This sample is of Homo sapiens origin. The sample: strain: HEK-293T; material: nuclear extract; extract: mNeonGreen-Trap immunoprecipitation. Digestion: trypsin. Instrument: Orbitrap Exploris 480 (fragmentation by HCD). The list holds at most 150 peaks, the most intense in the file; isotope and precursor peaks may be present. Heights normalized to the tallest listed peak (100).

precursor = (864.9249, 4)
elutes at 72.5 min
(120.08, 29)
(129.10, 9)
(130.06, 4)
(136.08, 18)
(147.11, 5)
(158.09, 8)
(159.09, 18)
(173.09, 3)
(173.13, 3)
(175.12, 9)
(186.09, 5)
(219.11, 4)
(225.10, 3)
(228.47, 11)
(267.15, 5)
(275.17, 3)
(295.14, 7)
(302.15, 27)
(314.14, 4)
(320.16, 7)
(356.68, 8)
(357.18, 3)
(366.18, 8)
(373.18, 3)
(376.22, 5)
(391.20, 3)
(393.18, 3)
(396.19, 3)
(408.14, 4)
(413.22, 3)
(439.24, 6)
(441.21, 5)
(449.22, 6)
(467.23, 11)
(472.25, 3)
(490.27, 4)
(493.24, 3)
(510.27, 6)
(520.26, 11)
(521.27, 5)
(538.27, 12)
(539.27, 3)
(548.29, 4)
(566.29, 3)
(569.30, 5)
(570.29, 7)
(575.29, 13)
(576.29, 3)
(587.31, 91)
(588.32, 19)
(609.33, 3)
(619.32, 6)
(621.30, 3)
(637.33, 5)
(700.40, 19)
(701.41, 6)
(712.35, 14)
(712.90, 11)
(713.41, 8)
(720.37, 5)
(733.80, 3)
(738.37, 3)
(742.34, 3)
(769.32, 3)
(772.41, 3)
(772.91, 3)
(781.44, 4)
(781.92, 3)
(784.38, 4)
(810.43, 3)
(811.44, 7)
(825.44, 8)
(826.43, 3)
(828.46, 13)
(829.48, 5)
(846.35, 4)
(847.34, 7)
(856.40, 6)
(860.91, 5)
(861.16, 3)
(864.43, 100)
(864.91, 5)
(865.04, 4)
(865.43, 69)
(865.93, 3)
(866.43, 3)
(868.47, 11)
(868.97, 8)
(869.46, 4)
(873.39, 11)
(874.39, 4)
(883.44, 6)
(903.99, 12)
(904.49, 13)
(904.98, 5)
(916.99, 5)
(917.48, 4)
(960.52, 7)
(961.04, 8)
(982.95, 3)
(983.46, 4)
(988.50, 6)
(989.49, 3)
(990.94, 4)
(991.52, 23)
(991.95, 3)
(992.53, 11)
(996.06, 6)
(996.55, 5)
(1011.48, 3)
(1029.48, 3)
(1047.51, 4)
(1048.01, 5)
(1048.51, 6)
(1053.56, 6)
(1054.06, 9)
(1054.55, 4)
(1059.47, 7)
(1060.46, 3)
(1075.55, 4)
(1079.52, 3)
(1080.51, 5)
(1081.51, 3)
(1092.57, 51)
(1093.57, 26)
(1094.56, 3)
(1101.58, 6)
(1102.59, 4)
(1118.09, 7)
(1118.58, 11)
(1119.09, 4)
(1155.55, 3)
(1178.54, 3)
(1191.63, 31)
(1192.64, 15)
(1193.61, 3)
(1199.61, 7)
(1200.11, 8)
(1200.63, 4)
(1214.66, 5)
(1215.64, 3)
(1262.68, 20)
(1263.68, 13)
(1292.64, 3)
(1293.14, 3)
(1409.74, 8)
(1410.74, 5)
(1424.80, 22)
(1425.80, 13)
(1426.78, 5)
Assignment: NAQGKDQMWYEDALASSHPIILYLHGNAGTR
Confidence in the match: 99%
Alternatives: nothing close
Modifications: none | Molecular formula: C152H230N44O47S | Calculated mass: 3455.6681 Da | Error: +0.7 ppm | Share of listed intensity explained: 27% | Backbone bonds with an ion: 20 of 30 | Neutral mass: 3455.670 Da | Order taken from the database: N1-A2, G4-Q7, P19-I20, G26-T30
Explained peaks: 175.12 y1, 575.29 y6, 712.35 y7, 356.68 y7++, 825.44 y8, 413.22 y8++, 988.50 y9, 1101.58 y10, 1214.66 y11, 1424.80 y13, 712.90 y13++, 781.44 y14++, 868.47 y16++, 903.99 y17++, 960.52 y18++, 996.06 y19++, 1053.56 y20++, 1118.09 y21++, 1199.61 y22++, 1292.64 y23++, 186.09 b2, 314.14 b3, 742.34 b7, 873.39 b8, 1059.47 b9, 733.80 b12++, 769.32 b13++, 1178.54 b21++, 772.41 y14-H2O++, 772.91 y14-NH3++, 158.09 a2, 408.14 YED internal, 136.08 immonium Y, 159.09 immonium W, 357.18 y7++ isotope, 713.41 y13++ isotope, 868.97 y16++ isotope, 869.46 y16++ 2nd isotope, 874.39 b8 isotope, 904.49 y17++ isotope, 1054.06 y20++ isotope, 1054.55 y20++ 2nd isotope, 1102.59 y10 isotope, 1118.58 y21++ isotope, 1119.09 y21++ 2nd isotope, 1200.11 y22++ isotope, 1293.14 y23++ isotope, 1425.80 y13 isotope
Another precursor seems to contribute: ATFFAVTYQIPNTQK [z=2] - 147.11 y1, 173.09 b2, 275.17 y2, 320.16 b3, 376.22 y3, 467.23 b4, 538.27 b5, 587.31 y5, 637.33 b6, 700.40 y6, 828.46 y7, 991.52 y8, 1092.57 y9, 1191.63 y10, 1262.68 y11, 1409.74 y12